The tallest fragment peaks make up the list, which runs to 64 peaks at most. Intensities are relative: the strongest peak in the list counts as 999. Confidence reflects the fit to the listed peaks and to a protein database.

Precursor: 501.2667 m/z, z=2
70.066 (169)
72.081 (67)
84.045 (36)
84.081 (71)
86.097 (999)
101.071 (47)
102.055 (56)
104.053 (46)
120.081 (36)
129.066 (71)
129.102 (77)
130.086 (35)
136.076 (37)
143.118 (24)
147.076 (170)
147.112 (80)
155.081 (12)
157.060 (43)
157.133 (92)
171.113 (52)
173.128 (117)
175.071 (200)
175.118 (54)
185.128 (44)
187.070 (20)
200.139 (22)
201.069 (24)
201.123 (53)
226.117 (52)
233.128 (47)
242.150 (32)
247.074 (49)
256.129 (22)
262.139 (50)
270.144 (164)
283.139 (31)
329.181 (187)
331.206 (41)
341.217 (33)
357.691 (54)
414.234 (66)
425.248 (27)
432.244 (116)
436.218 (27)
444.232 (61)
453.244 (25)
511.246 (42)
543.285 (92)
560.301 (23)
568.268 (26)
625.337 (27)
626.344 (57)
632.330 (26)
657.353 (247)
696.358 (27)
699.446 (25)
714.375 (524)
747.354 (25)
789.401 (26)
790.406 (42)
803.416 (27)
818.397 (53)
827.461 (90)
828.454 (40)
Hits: {"SSLGPQGLDK": "confident"}
Formula: C42H72N12O16 | Monoisotopic mass: 1000.5189 Da | Explained intensity: 73% | Observed mass: 1000.519 Da | Order not shown by the fragments: G7-L8
Matched peaks: Imm-P at 70.07, Imm-Q-NH3 at 84.05, Imm-K-NH3 at 84.08, Imm-L/I at 86.10, Imm-Q at 101.07, y1-H2O+ at 129.10, y1-NH3+ at 130.09, internal LG-CO at 143.12, a2+ at 147.08, y1+ at 147.11, internal GP at 155.08, b2-H2O+ at 157.06, internal LG at 171.11, internal SL-CO at 173.13, b2+ at 175.07, internal SL at 201.12, internal PQ at 226.12, y2+ at 262.14, b3-H2O+ at 270.14, internal GPQ at 283.14, y6++ at 329.18, y7++ at 357.69, y8++ at 414.23, y4+ at 432.24, internal PQGLD at 511.25, y5+ at 560.30, y6+ at 657.35, y7+ at 714.38, y8+ at 827.46

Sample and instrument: Sample: Toxoplasma gondii GT1. Enzyme: trypsin. Spectrometer: Q Exactive Plus.